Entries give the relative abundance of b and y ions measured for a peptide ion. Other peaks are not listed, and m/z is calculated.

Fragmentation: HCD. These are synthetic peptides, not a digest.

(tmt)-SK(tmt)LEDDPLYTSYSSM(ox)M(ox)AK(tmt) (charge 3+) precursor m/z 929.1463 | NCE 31
371.195	2	y4++
376.276	10	y1+
414.711	1	y5++
447.313	8	y2+
458.227	1	y6++
458.797	3	b4++
516.310	19	b5++
539.759	2	y7++
573.824	100	b6++
594.348	5	y3+
622.350	11	b7++
633.799	1	y9++
678.892	33	b8++
741.384	3	y4+
760.424	26	b9++
810.948	14	b10++
828.416	6	y5+
854.464	12	b11++
915.448	10	y6+
935.996	5	b12++
979.512	7	b13++
1023.028	3	b14++
1031.614	4	b5+
1078.511	4	y7+
1096.545	2	b15++
1146.641	13	b6+
1165.543	5	y8+
1266.591	6	y9+
1356.777	4	b8+
1429.654	2	y10+
1519.841	3	b9+
1639.791	4	y12+

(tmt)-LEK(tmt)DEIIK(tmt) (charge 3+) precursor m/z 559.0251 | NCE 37
245.184	2	y2++
343.254	17	b1+
376.276	47	y1+
415.281	10	b3++
472.297	21	b2+
472.794	100	b4++
489.360	38	y2+
537.316	62	b5++
593.858	37	b6++
602.389	12	y6++
602.444	13	y3+
650.400	26	b7++
666.911	26	y7++
731.486	37	y4+
846.513	9	y5+
944.582	4	b4+
1073.624	4	b5+
1186.708	4	b6+

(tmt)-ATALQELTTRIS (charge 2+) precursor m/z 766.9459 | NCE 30
219.134	3	y2+
301.207	33	b1+
375.235	3	y3+
402.255	17	b2+
473.292	19	b3+
476.283	5	y4+
577.330	8	y5+
586.376	19	b4+
657.883	100	b10++
690.414	28	y6+
714.435	99	b5+
819.457	10	y7+
843.477	32	b6+
947.516	12	y8+
956.561	16	b7+
1057.609	4	b8+
1060.600	9	y9+
1131.637	11	y10+
1232.684	18	y11+

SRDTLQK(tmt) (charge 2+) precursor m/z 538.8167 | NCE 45
244.140	30	b2+
359.167	51	b3+
376.276	100	y1+
460.215	19	b4+
504.334	78	y2+
617.418	24	y3+
718.466	31	y4+
833.493	27	y5+

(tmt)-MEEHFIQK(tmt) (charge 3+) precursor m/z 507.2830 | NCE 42
361.211	12	b1+
376.276	35	y1+
378.681	53	b4++
452.215	4	b5++
490.253	35	b2+
504.334	47	y2+
617.418	29	y3+
619.296	100	b3+
756.355	20	b4+
764.487	8	y4+
903.423	2	b5+

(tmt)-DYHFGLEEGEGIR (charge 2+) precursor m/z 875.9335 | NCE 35
175.119	58	y1+
288.203	9	y2+
345.197	100	b1+
474.267	3	y4+
481.750	7	b6++
508.260	41	b2+
531.289	41	y5+
546.272	17	b7++
610.793	6	b8++
622.307	5	y11++
639.304	8	b9++
645.319	51	b3+
660.331	23	y6+
732.336	11	b11++
789.374	9	y7+
792.388	17	b4+
849.409	14	b5+
902.458	6	y8+
959.479	35	y9+
962.493	9	b6+
1091.536	10	b7+
1106.548	37	y10+
1220.578	6	b8+
1243.607	20	y11+
1406.643	34	b10+
1463.664	3	b11+
1576.748	6	b12+

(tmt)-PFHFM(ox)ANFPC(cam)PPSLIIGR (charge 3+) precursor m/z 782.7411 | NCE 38
175.119	14	y1+
232.140	7	y2+
306.179	43	b3++
345.224	7	y3+
378.242	14	y7++
379.713	54	b4++
426.769	45	y8++
453.231	87	b5++
458.309	7	y4+
474.291	25	b2+
488.749	29	b6++
506.784	2	y9++
545.771	69	b7++
555.310	1	y10++
571.393	5	y5+
611.350	58	b3+
619.305	16	b8++
658.425	11	y6+
667.831	2	b9++
755.477	39	y7+
758.419	22	b4+
852.530	100	y8+
905.454	4	b5+
976.491	3	b6+
1012.561	17	y9+
1090.534	7	b7+
1109.614	80	y10+
1237.603	3	b8+
1256.682	5	y11+
1370.725	3	y12+
1441.762	2	y13+

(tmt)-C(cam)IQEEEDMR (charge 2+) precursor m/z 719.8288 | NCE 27
175.119	7	y1+
306.159	100	y2+
390.201	5	b1+
421.186	3	y3+
503.285	5	b2+
550.229	5	y4+
631.344	4	b3+
679.272	4	y5+
760.386	7	b4+
808.314	2	y6+
889.429	7	b5+
936.373	3	y7+
1018.471	6	b6+
1049.457	4	y8+
1133.498	85	b7+
1264.539	4	b8+

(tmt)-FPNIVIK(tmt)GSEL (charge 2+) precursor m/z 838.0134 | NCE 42
377.239	100	b1+
474.291	4	b2+
588.334	26	b3+
635.918	7	b7++
664.429	3	b8++
701.418	27	b4+
762.456	36	y5+
800.487	24	b5+
875.540	23	y6+
913.571	9	b6+
974.608	14	y7+
1087.692	4	y8+
1201.735	2	y9+
1298.788	14	y10+

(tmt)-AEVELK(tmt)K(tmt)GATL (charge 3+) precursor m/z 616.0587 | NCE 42
233.150	10	y2+
301.207	60	b1+
430.250	100	b2+
529.318	52	b3+
538.366	14	y6++
564.855	19	b6++
594.908	21	y7++
658.361	69	b4+
659.429	7	y8++
708.963	19	y9++
718.466	36	y5+
771.445	26	b5+
771.995	5	b8++
773.484	14	y10++
1075.724	5	y6+
1128.703	2	b6+
1188.808	2	y7+
1317.851	5	y8+

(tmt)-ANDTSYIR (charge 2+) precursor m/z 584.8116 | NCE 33
175.119	77	y1+
288.203	6	y2+
301.207	15	b1+
415.250	5	b2+
451.266	3	y3+
530.277	100	b3+
538.298	5	y4+
631.325	10	b4+
639.346	92	y5+
718.357	38	b5+
754.373	4	y6+
868.416	10	y7+
881.420	48	b6+
994.504	21	b7+

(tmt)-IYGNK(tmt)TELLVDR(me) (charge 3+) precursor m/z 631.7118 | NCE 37
189.135	100	y1+
304.162	4	y2+
343.254	27	b1+
403.230	5	y3+
506.318	10	b2+
516.314	4	y4+
517.824	9	b5++
563.339	3	b3+
568.347	9	b6++
608.877	5	y8++
629.398	12	y5+
632.869	44	b7++
665.898	3	y9++
677.382	4	b4+
689.411	44	b8++
694.409	21	y10++
745.953	34	b9++
758.441	4	y6+
775.941	52	y11++
795.487	11	b10++
853.000	56	b11++
859.488	13	y7+
1550.874	3	y11+